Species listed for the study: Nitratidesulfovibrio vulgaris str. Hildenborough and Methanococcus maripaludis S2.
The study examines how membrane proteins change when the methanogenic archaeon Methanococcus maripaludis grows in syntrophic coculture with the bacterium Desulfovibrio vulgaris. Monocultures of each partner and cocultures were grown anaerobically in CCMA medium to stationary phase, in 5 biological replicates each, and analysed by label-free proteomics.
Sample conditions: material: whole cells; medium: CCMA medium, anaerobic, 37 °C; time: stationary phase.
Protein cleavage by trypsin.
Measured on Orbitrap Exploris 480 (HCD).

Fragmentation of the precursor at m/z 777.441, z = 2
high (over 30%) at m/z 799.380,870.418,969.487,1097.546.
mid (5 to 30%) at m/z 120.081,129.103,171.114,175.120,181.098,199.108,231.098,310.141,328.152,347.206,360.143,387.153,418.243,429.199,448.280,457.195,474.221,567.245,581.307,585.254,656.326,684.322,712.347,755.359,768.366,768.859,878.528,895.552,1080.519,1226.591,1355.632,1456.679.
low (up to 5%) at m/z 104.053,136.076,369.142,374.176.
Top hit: LMEWVPSILRPGR, 0.90
PTMs: none
Elemental formula: C71H116N20O17S
Theoretical neutral mass: 1552.8548 Da
Explained intensity: 7%
Bond coverage: 3 of 12
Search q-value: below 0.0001
Source protein: Peptidase, M24 family (DVU_0296, Q72FB8)
Precursor neutral mass: 1552.867 Da
Order taken from the database: L1-E3, W4-V5, P6-G12
Annotated peaks: imm. M (104.053), y1 (175.120), b3 (374.176), y8++ (448.280), y8-NH3 (878.528), y8 (895.552)